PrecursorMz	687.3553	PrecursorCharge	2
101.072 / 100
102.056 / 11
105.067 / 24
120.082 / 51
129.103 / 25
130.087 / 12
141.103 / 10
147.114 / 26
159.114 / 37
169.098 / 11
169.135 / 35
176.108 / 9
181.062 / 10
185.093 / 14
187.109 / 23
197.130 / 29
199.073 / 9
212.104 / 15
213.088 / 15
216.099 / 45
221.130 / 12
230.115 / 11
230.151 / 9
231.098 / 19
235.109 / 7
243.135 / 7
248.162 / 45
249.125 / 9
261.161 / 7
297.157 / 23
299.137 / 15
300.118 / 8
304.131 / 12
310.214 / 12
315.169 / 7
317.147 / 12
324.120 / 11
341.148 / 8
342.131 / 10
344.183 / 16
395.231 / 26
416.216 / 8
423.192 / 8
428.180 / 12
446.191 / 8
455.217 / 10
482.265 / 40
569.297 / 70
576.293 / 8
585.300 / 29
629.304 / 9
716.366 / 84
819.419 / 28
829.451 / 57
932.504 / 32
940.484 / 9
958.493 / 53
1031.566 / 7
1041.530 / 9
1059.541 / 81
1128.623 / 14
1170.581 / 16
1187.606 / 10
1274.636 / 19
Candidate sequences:
#1 VSQTELFSSFTK - near certain, 99%
Elemental formula: C62H96N14O21 | Mass error: +6.3 ppm | Matched intensity: 78% | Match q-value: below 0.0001 | Protein: MICOS complex subunit MIC60 (MIC60, Q5A044) | Order not fixed by the main ion series: none
Explained peaks: 101.072 = Q immonium, 102.056 = E immonium, 120.082 = F immonium, 129.103 = y1-18, 130.087 = y1-17, 147.114 = y1, 159.114 = a2, 169.098 = b2-18, 187.109 = b2, 212.104 = internal QT-18, 213.088 = internal TE-18, 216.099 = internal SQ, 221.130 = internal FT-28, 230.115 = internal QT, 230.151 = y2-18, 231.098 = internal TE, 235.109 = internal FS, 243.135 = internal EL, 248.162 = y2, 249.125 = internal FT, 261.161 = internal LF, 297.157 = b3-18, 299.137 = internal SQT-18, 315.169 = b3, 317.147 = internal SQT, 344.183 = internal TEL, 395.231 = y3, 416.216 = b4, 423.192 = internal SSFT, 446.191 = internal SQTE, 482.265 = y4, 569.297 = y5, 585.300 = y10-18(2+), 629.304 = y11-17(2+), 716.366 = y6, 829.451 = y7, 940.484 = y8-18, 958.493 = y8, 1041.530 = y9-18, 1059.541 = y9, 1170.581 = y10-17, 1187.606 = y10, 1274.636 = y11

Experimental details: The sample material stems from Candida albicans. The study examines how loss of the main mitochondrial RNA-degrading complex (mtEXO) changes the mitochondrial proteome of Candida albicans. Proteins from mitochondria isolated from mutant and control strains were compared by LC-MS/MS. Sample details: material: isolated mitochondria; extract: FASP trypsin digest. Enzyme: trypsin. Setup: LTQ Orbitrap Elite, HCD.